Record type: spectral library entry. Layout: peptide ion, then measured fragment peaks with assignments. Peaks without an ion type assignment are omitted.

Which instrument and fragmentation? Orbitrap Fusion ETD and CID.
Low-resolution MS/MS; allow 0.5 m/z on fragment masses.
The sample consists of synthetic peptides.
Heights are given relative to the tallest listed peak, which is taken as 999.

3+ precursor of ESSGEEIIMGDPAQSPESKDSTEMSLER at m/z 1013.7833
472.16,46 [b5-H2O]
601.23,76 [b6-H2O]
714.29,147 [b7-H2O]
715.33,48 [b7-H2O isotope]
732.29,76 [b7]
733.24,30 [b7 isotope]
754.94,150 [y13++]
798.50,195 [y14++]
827.39,168 [b8-H2O]
828.37,54 [b8-H2O isotope]
845.39,100 [b8]
846.39,36 [b8 isotope]
862.53,33 [y15++]
946.63,883 [y17++]
952.42,39 [y8]
958.35,82 [b9-H2O]
959.31,32 [b9-H2O isotope]
976.39,131 [b9]
977.47,68 [b9 isotope]
1004.22,107 [y18++]
1032.69,872 [y19++]
1098.19,999 [y20++]
1148.42,84 [b11]
1149.43,39 [b11 isotope]
1154.76,971 [y21++]
1211.23,290 [y22++]
1275.82,230 [y23++]
1340.27,37 [y24++]
Confidence: 0.99

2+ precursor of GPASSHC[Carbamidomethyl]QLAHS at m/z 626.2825
513.86,91 [y9++]
573.95,523 [b11++]
617.54,999 [prec-H2O++]
715.38,65 [y6]
852.44,77 [y7]
938.46,41 [b9]
939.48,52 [y8]
1009.48,168 [b10]
1010.41,109 [b10 isotope]
Confidence: 0.99